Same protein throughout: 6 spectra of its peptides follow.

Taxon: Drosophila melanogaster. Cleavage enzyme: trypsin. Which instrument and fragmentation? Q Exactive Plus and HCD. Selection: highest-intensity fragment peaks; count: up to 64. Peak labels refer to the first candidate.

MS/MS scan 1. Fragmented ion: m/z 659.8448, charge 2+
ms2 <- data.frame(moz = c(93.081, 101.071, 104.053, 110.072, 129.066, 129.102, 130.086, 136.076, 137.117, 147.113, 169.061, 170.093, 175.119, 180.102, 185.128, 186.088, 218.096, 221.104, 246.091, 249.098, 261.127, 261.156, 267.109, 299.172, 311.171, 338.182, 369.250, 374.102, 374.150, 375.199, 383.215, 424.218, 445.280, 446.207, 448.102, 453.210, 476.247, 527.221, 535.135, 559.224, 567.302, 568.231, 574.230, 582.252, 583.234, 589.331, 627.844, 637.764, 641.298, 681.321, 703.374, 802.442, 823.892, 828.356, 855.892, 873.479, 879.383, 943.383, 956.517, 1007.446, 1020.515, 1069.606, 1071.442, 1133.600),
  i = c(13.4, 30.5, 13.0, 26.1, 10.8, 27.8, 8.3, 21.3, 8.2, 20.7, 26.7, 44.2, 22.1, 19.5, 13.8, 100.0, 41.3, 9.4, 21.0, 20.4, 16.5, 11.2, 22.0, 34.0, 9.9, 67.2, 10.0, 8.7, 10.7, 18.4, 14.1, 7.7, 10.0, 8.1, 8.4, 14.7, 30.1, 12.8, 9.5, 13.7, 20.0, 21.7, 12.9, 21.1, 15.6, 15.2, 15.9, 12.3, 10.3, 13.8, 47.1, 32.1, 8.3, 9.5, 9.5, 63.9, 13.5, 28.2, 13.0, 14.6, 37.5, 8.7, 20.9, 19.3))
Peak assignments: 147.113 (y1) | 261.156 (y2) | 375.199 (y3) | 476.247 (y4) | 589.331 (y5) | 703.374 (y6) | 802.442 (y7) | 873.479 (y8) | 1020.515 (y9) | 1133.600 (y10) | 567.302 (y10(2+)) | 186.088 (b2) | 299.172 (b3) | 446.207 (b4) | 129.102 (y1-H2O) | 130.086 (y1-NH3) | 956.517 (y9-CH4SO) | 1069.606 (y10-CH4SO) | 169.061 (b2-NH3) | 627.844 (prec-CH4SO(2+)) | 101.071 (imm Q) | 104.053 (imm M)
Ranked matches:
1. GQLM(ox)AVNLTNNK: 0.99

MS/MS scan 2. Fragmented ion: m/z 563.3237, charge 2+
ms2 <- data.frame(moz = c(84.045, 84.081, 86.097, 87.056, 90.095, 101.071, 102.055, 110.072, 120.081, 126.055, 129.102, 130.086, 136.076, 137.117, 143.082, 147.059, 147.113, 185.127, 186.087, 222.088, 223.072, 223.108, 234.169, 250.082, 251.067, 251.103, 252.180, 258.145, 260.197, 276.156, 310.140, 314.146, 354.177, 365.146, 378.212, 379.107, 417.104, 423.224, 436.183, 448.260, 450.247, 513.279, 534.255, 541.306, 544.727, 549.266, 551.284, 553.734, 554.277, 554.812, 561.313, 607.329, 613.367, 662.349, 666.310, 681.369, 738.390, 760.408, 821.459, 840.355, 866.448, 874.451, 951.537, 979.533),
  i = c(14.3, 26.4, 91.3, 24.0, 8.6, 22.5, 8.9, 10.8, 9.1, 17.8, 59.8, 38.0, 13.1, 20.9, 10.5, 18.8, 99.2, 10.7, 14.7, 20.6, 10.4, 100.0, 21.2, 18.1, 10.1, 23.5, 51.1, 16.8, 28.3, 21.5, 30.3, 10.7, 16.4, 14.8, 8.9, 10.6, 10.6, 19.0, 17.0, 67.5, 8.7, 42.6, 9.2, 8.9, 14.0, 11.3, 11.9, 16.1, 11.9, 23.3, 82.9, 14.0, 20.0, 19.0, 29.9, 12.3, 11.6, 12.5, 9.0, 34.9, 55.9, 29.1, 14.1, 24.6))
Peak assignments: 147.113 (y1) | 260.197 (y2) | 613.367 (y6) | 513.279 (b5) | 681.369 (b7) | 738.390 (b8) | 866.448 (b9) | 979.533 (b10) | 129.102 (y1-H2O) | 130.086 (y1-NH3) | 951.537 (a10) | 554.812 (prec-NH3(2+)) | 354.177 (int PAGQ) | 84.045 (imm E-H2O) | 84.081 (imm K-NH3) | 86.097 (imm L/I) | 101.071 (imm Q) | 102.055 (imm E)
Ranked matches:
1. RGEGIPAGQIK: 0.99

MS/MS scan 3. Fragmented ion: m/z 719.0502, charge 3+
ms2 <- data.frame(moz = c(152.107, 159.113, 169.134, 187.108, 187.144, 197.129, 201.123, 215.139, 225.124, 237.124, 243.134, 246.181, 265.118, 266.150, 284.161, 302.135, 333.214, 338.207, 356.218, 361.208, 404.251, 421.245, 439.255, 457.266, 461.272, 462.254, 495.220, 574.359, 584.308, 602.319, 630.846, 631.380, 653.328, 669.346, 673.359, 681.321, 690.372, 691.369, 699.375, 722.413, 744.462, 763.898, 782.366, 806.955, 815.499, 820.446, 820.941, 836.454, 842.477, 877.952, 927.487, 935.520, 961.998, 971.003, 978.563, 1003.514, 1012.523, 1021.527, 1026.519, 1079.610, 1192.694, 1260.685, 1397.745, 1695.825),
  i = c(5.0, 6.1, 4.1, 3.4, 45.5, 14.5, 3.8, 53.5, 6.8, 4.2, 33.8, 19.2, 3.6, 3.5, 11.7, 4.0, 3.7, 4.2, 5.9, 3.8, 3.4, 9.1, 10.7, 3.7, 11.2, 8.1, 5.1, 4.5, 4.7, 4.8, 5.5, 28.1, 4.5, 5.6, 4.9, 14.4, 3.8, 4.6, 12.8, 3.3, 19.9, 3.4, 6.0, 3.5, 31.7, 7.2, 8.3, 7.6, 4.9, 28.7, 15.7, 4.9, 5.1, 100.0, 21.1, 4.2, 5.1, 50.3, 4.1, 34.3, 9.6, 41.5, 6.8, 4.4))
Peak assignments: 246.181 (y2) | 361.208 (y3) | 462.254 (y4) | 722.413 (y6) | 836.454 (y7) | 935.520 (y8) | 1260.685 (y11) | 630.846 (y11(2+)) | 1397.745 (y12) | 699.375 (y12(2+)) | 763.898 (y13(2+)) | 820.446 (y14(2+)) | 877.952 (y15(2+)) | 927.487 (y16(2+)) | 971.003 (y17(2+)) | 1021.527 (y18(2+)) | 215.139 (b2) | 690.372 (y12-H2O(2+)) | 961.998 (y17-H2O(2+)) | 1012.523 (y18-H2O(2+)) | 197.129 (b2-H2O) | 284.161 (b3-H2O) | 187.144 (a2) | 159.113 (int SV-CO) | 187.108 (int SV) | 302.135 (int SVD) | 495.220 (int DLEH) | 820.941 (y14(2+) iso1)
Ranked matches:
1. ITSVDLEHPEVVNFITDVK: 0.99
Looks chimeric with: ELITYALGIGASVK, 2+, precursor 717.92. Ions: 243.134 (b2) | 333.214 (y3) | 356.218 (b3) | 404.251 (y4) | 457.266 (b4) | 461.272 (y5) | 574.359 (y6) | 631.380 (y7) | 691.369 (b6) | 744.462 (y8) | 815.499 (y9) | 978.563 (y10) | 1079.610 (y11) | 1192.694 (y12)

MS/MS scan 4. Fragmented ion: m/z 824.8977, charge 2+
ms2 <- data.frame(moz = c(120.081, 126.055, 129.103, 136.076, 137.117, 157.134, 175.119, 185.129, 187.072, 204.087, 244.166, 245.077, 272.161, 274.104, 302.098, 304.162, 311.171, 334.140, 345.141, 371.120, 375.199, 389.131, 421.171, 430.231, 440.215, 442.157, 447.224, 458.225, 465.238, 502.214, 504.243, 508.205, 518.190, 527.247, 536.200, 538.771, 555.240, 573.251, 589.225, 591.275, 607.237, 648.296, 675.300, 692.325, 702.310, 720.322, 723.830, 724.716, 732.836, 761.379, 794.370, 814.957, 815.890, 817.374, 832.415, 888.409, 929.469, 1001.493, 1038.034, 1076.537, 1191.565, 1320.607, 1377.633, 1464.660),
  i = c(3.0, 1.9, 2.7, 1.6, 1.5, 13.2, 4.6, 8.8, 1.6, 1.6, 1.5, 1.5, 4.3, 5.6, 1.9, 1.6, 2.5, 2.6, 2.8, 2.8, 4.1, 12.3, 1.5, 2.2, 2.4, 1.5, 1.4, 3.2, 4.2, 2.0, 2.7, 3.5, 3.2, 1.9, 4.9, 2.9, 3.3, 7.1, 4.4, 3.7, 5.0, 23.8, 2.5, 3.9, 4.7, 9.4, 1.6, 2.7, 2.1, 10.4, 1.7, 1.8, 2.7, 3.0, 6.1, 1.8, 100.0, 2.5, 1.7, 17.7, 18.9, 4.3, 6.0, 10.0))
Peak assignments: 175.119 (y1) | 304.162 (y2) | 375.199 (y3) | 504.243 (y4) | 591.275 (y5) | 648.296 (y6) | 761.379 (y7) | 832.415 (y8) | 929.469 (y9) | 465.238 (y9(2+)) | 1076.537 (y10) | 538.771 (y10(2+)) | 1191.565 (y11) | 1320.607 (y12) | 1377.633 (y13) | 1464.660 (y14) | 732.836 (y14(2+)) | 185.129 (b2) | 272.161 (b3) | 458.225 (b5) | 573.251 (b6) | 720.322 (b7) | 817.374 (b8) | 888.409 (b9) | 1001.493 (b10) | 723.830 (y14-H2O(2+)) | 311.171 (b4-H2O) | 440.215 (b5-H2O) | 555.240 (b6-H2O) | 702.310 (b7-H2O) | 157.134 (a2) | 244.166 (a3) | 430.231 (a5) | 692.325 (a7) | 815.890 (prec-H2O(2+)) | 187.072 (int GE) | 245.077 (int ED) | 274.104 (int SGE) | 302.098 (int GED) | 345.141 (int GSEA) | 389.131 (int SGED) | 120.081 (imm F)
Ranked matches:
1. ALSGEDFPALGSEAER: 0.99

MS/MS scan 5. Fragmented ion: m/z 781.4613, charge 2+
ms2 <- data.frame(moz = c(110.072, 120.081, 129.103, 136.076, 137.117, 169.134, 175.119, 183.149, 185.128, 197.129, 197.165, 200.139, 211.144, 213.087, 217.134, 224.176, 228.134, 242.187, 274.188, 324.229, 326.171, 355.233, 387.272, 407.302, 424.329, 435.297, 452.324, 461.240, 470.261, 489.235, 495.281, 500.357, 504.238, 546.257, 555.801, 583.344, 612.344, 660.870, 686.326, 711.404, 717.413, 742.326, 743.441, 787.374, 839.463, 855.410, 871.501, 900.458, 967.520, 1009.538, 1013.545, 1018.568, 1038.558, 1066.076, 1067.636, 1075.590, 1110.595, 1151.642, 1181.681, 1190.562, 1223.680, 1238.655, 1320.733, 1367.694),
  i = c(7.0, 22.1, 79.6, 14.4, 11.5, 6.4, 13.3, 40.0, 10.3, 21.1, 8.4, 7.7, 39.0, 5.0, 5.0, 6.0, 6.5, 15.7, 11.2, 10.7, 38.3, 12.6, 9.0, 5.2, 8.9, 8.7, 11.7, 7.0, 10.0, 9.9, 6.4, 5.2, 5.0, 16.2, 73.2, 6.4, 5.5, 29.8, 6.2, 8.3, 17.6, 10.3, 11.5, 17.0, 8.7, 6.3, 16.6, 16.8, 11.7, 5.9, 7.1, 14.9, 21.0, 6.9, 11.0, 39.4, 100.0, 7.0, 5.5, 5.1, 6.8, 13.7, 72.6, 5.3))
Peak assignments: 175.119 (y1) | 686.326 (y5) | 787.374 (y6) | 900.458 (y7) | 1013.545 (y8) | 1110.595 (y9) | 555.801 (y9(2+)) | 1223.680 (y10) | 612.344 (y10(2+)) | 1320.733 (y11) | 660.870 (y11(2+)) | 717.413 (y12(2+)) | 242.187 (b2) | 452.324 (b4) | 224.176 (b2-H2O) | 435.297 (b4-NH3) | 424.329 (a4) | 183.149 (int LP-CO) | 211.144 (int LP) | 324.229 (int LPL) | 120.081 (imm F) | 136.076 (imm Y)
Ranked matches:
1. KLPLPLLTSNFYR: 0.99

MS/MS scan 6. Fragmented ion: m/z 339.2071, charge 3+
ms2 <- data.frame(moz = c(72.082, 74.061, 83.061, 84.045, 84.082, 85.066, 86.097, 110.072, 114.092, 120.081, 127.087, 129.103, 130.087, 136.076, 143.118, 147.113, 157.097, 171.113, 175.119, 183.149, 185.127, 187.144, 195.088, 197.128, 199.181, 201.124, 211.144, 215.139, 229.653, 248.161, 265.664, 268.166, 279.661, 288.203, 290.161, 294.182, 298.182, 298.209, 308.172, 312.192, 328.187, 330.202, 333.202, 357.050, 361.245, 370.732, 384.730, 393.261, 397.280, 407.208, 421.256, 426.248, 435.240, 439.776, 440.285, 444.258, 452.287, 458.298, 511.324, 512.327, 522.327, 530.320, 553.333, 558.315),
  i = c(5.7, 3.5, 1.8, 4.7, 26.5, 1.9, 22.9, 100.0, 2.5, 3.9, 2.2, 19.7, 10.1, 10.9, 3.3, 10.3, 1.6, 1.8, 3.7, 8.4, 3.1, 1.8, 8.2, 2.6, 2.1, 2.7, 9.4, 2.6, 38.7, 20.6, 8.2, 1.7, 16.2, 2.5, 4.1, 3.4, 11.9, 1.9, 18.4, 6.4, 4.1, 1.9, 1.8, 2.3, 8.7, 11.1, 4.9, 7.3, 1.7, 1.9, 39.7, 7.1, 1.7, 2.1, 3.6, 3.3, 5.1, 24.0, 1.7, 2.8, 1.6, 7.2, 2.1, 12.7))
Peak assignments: 147.113 (y1) | 74.061 (y1(2+)) | 248.161 (y2) | 361.245 (y3) | 458.298 (y4) | 229.653 (y4(2+)) | 298.182 (y5(2+)) | 439.776 (y8(2+)) | 195.088 (b2) | 308.172 (b3) | 421.256 (b4) | 558.315 (b5) | 279.661 (b5(2+)) | 328.187 (b6(2+)) | 384.730 (b7(2+)) | 129.103 (y1-H2O) | 130.087 (y1-NH3) | 440.285 (y4-H2O) | 290.161 (b3-H2O) | 426.248 (b8-H2O(2+)) | 393.261 (a4) | 530.320 (a5) | 333.202 (prec-H2O(3+)) | 143.118 (int GL-CO) | 171.113 (int GL) | 183.149 (int PL-CO) | 187.144 (int LT-CO) | 197.128 (int LT-H2O) | 211.144 (int PL) | 215.139 (int LT) | 294.182 (int PLT-H2O) | 312.192 (int PLT) | 84.082 (imm K-NH3) | 86.097 (imm L/I) | 110.072 (imm H)
Ranked matches:
1. HGLLHPLTK: 0.99

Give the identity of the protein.
Ligatin (eIF2D, Q9GU72).

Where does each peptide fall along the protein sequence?
GQLMAVNLTNNK (131-142), ALSGEDFPALGSEAER (195-210), KLPLPLLTSNFYR (278-290), ITSVDLEHPEVVNFITDVK (336-354), RGEGIPAGQIK (393-403), HGLLHPLTK (413-421).

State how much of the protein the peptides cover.
Of 563 residues, they cover 80 (14%).